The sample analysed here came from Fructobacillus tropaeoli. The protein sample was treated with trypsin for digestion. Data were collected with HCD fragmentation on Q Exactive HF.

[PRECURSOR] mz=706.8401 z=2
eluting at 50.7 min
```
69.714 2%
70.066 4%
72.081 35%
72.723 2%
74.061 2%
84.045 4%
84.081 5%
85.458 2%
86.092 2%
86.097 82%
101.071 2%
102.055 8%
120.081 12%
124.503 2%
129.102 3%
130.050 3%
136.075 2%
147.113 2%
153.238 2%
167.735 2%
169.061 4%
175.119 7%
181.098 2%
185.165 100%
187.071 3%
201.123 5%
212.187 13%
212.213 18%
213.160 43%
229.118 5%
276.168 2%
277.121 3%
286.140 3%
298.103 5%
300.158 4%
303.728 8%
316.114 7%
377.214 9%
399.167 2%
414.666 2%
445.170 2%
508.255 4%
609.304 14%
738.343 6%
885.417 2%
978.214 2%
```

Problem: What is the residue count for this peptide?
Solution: Residues: 12.

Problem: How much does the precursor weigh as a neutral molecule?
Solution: 1411.666 Da, where the mass equals 2 times (m/z − 1.00728).

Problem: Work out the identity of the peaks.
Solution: 175.12 [y1]; 276.17 [y2]; 377.21 [y3]; 508.26 [y4]; 609.30 [y5]; 738.34 [y6]; 885.42 [y7]; 213.16 [b2]; 185.17 [a2]; 169.06 [int(EG-H2O)]; 187.07 [int(EG)]; 201.12 [int(VE-CO)]; 229.12 [int(VE)]; 277.12 [int(EF)]; 286.14 [int(VEG)]; 298.10 [int(EGE-H2O)]; 316.11 [int(EGE)]; 72.08 [imm(V)]; 74.06 [imm(T)]; 84.05 [imm(E-H2O)]; 86.10 [imm(L/I)]; 102.06 [imm(E)]; 120.08 [imm(F)]

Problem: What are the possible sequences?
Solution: LVEGEFETMTTR [0.99]

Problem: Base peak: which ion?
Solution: The ion at m/z 185.165 is a2, corresponding to the first 2 residues (LV), charge 1+, minus CO.

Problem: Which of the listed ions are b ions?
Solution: b2.

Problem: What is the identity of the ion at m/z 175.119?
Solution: The peak at m/z 175.119 is y1: the last residue (R), charge 1+.

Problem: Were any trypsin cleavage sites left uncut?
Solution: None were missed.